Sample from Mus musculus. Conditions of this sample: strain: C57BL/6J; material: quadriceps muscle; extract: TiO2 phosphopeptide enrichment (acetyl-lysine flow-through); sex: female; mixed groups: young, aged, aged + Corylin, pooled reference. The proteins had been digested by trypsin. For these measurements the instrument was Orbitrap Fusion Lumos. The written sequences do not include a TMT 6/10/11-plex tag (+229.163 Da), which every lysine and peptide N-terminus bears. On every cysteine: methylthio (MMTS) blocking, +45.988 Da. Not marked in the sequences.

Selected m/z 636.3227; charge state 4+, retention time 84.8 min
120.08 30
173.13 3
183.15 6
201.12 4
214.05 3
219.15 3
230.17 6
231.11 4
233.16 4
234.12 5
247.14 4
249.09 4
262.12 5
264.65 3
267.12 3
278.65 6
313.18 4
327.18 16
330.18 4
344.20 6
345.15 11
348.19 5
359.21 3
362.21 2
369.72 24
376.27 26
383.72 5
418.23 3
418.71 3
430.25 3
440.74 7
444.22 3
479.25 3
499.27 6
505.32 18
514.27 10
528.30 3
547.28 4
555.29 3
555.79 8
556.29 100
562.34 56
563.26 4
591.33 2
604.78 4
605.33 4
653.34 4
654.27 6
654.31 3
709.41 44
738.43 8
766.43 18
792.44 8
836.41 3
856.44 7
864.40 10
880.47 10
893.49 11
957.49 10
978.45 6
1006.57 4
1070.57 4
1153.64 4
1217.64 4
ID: EAS[Phospho]GPINFTVFLTM[Oxidation]FGEK
P(correct): 99%
Matched intensity: 74% | Measured neutral mass: 2541.262 Da | Order taken from the database: S3-G4, P5-I6, F8-V10
Fragment ions: Imm-F at 120.08, int(TV-CO) at 173.13, int(TV) at 201.12, int(VF-CO) at 219.15, whole tag at 230.17, int(NF-CO) at 234.12, int(VF) at 247.14, int(TM[Oxidation]) at 249.09, int(NF) at 262.12, int(FTV-H2O) at 330.18, int(FLT-H2O) at 344.20, int(FTV) at 348.19, b1+ at 359.21, int(FLT) at 362.21, y1+ at 376.27, b2+ at 430.25, y6++ at 479.25, b3-H3PO4+ at 499.27, y2+ at 505.32, b4-H3PO4+ at 556.29, y3+ at 562.34, b5-H3PO4+ at 653.34, b4+ at 654.27, y4+ at 709.41, b6-H3PO4+ at 766.43, y5-CH4SO+ at 792.44, a6+ at 836.41, y5+ at 856.44, b6+ at 864.40, b7-H3PO4+ at 880.47, y6-CH4SO+ at 893.49, y6+ at 957.49, b7+ at 978.45, y7-CH4SO+ at 1006.57, y7+ at 1070.57, y8-CH4SO+ at 1153.64, y8+ at 1217.64